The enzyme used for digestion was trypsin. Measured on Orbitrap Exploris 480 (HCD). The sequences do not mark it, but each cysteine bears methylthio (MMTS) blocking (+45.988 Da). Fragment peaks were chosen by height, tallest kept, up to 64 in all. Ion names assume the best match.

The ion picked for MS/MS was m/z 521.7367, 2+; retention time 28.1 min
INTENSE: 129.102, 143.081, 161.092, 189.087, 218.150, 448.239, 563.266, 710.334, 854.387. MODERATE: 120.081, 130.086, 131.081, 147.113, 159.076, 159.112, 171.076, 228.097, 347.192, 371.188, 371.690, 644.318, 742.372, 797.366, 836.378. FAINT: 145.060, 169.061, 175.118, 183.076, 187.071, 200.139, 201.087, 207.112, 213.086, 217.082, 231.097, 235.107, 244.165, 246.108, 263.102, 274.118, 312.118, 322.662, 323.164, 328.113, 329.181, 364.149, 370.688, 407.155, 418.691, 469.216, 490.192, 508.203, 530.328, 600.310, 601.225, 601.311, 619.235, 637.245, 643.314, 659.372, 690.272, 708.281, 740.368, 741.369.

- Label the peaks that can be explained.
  {"147.11": "y(1)", "218.15": "y(2)", "347.19": "y(3)", "448.24": "y(4)", "563.27": "y(5)", "710.33": "y(6)", "797.37": "y(7)", "854.39": "y(8)", "189.09": "b(2)", "246.11": "b(3)", "129.10": "y(1)-H2O", "130.09": "y(1)-NH3", "200.14": "y(2)-H2O", "329.18": "y(3)-H2O", "836.38": "y(8)-H2O", "418.69": "y(8)-H2O++", "469.22": "y(9)-H2O++", "171.08": "b(2)-H2O", "228.10": "b(3)-H2O", "161.09": "a(2)", "131.08": "internal TG-CO", "145.06": "internal GS", "159.08": "internal TG", "183.08": "internal EA-H2O", "201.09": "internal EA", "207.11": "internal SF-CO", "213.09": "internal TE-H2O", "217.08": "internal DT", "231.10": "internal TE", "235.11": "internal SF", "263.10": "internal FD", "364.15": "internal FDT", "407.16": "internal GSFD", "120.08": "imm(F)"}

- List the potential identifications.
  STGSFDTEAK
ID confidence: 0.99
Not ruled out: none

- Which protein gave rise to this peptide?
  CASP-like protein (AXG93_3786s1070, A0A176VZH5), residues 197 to 206; it is shared, with other genes numbering 1.

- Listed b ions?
  b2 and b3.